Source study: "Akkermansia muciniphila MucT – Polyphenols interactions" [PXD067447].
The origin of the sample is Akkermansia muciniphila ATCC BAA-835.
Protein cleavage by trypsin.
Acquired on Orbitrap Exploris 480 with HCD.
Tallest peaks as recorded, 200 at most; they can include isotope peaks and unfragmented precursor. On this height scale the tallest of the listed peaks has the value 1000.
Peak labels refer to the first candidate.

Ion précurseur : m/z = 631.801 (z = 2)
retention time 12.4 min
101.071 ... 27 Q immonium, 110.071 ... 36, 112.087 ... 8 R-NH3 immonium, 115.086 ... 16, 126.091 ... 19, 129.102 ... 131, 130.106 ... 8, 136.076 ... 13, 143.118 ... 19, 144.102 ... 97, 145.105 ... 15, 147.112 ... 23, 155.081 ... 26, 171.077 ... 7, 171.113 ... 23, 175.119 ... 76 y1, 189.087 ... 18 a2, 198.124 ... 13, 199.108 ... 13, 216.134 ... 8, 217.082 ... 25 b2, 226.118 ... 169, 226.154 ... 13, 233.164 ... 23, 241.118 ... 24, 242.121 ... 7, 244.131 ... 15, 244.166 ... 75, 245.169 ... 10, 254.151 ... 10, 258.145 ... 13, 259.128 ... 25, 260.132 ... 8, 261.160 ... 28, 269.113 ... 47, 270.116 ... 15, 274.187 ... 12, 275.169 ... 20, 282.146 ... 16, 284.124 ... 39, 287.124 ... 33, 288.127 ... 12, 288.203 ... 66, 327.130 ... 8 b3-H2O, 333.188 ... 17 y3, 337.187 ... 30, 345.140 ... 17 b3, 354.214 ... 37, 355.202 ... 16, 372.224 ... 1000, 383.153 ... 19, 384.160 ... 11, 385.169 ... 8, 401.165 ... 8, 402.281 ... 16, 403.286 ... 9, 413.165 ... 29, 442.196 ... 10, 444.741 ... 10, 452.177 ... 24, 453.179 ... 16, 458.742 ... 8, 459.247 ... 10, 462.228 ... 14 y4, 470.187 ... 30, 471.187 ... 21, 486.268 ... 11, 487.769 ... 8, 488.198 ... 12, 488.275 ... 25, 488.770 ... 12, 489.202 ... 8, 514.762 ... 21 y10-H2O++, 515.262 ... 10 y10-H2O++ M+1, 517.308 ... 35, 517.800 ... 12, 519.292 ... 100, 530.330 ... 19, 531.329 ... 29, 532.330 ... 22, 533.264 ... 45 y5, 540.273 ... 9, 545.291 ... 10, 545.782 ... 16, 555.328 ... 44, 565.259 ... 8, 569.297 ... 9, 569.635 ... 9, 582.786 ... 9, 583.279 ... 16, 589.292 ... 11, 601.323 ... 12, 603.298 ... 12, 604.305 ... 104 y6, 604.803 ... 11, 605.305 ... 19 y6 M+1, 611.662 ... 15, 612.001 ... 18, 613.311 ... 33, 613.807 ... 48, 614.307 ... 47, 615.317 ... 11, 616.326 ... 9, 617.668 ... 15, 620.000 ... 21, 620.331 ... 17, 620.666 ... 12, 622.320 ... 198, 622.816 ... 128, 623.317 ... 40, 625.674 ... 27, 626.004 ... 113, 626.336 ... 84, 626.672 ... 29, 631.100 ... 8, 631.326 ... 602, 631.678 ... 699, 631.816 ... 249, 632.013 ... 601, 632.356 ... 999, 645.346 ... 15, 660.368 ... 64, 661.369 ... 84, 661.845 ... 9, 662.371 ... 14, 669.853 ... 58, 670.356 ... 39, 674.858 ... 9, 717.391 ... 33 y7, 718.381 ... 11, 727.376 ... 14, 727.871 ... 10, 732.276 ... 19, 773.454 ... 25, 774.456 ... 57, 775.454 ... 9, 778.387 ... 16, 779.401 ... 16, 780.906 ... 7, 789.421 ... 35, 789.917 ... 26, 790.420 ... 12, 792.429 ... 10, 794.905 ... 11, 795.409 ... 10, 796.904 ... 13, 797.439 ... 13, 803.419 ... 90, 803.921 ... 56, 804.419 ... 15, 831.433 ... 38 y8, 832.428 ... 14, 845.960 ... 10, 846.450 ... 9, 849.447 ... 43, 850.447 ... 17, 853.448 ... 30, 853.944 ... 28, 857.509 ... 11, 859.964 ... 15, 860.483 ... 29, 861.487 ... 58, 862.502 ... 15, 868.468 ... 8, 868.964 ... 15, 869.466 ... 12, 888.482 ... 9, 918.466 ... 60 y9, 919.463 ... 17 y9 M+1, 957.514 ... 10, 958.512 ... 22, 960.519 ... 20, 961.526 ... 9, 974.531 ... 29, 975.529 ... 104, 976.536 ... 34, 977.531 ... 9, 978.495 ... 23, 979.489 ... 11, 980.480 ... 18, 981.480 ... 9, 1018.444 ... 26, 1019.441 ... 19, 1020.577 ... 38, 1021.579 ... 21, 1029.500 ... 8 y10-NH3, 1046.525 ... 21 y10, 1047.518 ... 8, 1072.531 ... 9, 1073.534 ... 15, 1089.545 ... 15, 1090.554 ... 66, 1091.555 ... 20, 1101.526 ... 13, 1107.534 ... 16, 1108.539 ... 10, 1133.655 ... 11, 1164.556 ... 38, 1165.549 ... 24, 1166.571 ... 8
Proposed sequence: SEQSNLAAETGR
ID confidence: 90%
Share of listed intensity explained: 6%
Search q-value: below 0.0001
From protein: Dihydroorotate dehydrogenase (quinone) (pyrD, B2UNA2)
Location: 203-214
Neutral mass: 1261.587 Da
Order not shown by the fragments: S1-E2, T10-G11
Probable co-eluting peptide: KIYGSPIEVKK (2+), giving y1 147.112; y8 857.509; b8 888.482; y9 1020.577; y10 1133.655